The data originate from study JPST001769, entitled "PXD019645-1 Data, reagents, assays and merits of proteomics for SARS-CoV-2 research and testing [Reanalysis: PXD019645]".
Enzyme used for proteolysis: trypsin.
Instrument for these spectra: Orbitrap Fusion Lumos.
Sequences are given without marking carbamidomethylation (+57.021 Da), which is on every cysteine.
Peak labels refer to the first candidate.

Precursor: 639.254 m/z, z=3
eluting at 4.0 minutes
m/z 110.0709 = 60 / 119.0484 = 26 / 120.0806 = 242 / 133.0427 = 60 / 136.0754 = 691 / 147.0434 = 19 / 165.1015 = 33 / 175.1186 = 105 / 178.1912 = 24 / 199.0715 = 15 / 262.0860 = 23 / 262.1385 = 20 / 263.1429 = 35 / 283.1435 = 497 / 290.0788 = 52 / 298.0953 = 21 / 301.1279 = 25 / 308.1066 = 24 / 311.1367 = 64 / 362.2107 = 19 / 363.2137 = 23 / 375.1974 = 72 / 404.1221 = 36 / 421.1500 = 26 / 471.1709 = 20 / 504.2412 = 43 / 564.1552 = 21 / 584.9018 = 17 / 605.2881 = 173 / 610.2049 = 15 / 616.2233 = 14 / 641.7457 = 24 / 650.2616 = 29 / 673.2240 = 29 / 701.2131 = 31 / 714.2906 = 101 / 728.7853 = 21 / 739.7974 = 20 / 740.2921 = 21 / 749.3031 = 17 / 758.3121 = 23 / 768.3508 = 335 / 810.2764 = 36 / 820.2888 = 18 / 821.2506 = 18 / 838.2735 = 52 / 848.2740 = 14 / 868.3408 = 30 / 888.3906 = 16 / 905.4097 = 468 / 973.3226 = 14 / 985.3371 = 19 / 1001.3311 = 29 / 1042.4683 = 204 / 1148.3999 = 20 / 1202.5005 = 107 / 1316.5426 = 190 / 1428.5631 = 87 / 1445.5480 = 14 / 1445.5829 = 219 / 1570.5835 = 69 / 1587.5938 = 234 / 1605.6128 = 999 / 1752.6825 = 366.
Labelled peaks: 175.1186 = y1, 375.1974 = y3, 504.2412 = y4, 605.2881 = y5, 768.3508 = y6, 905.4097 = y7, 1042.4683 = y8, 1202.5005 = y9, 1316.5426 = y10, 1445.5829 = y11, 1605.6128 = y12, 1752.6825 = y13, 584.9018 = y13 3+, 311.1367 = b2, 471.1709 = b3, 1148.3999 = b8, 888.3906 = y7-NH3, 650.2616 = y10-NH3 2+, 1428.5631 = y11-NH3, 714.2906 = y11-H2O 2+, 1587.5938 = y12-H2O, 283.1435 = a2, 262.0860 = internal CE-CO, 290.0788 = internal CE, 298.0953 = internal CH, 301.1279 = internal HY, 308.1066 = internal FC, 404.1221 = internal CEN, 564.1552 = internal CENC, 110.0709 = immonium H, 120.0806 = immonium F, 133.0427 = immonium C(cam), 136.0754 = immonium Y
Top candidate: YFCENCHHYTEAER
Reliability: 0.99
Mods: only the fixed ones | Chemical formula: C81H110N24O27S2 | Order not shown by the fragments: A12-E13